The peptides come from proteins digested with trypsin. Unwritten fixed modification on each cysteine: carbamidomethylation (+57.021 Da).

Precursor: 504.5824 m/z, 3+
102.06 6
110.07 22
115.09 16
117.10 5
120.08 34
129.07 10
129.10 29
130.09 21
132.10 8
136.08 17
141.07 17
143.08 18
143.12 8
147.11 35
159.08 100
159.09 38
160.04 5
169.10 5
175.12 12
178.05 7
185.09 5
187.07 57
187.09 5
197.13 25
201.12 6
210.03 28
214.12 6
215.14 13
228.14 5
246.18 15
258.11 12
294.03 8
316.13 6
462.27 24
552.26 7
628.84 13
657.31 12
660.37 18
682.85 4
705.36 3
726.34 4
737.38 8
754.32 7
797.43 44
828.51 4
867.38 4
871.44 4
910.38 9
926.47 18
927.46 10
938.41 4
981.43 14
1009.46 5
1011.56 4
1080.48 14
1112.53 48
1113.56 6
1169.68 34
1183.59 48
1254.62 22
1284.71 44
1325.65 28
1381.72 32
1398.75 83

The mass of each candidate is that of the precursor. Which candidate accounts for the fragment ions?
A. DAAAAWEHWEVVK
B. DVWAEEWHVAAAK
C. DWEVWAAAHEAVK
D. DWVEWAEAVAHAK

DAAAAWEHWEVVK, option A. Matched b and y ions stand at 11 for A, 1 for B, 2 for C and 1 for D.

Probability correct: 0.99
Ions assigned: y1 = 147.11, y2 = 246.18, y5 = 660.37, y6 = 797.43, y7 = 926.47, y8 = 1112.53, y9 = 1183.59, y10 = 1254.62, y11 = 1325.65, b2 = 187.07, b3 = 258.11, y1-H2O = 129.10, y1-NH3 = 130.09, a2 = 159.08, int. AA-CO = 115.09, int. AA = 143.08, int. AAA = 214.12, int. WE = 316.13, int. HWEV = 552.26, imm E = 102.06, imm H = 110.07, imm W = 159.09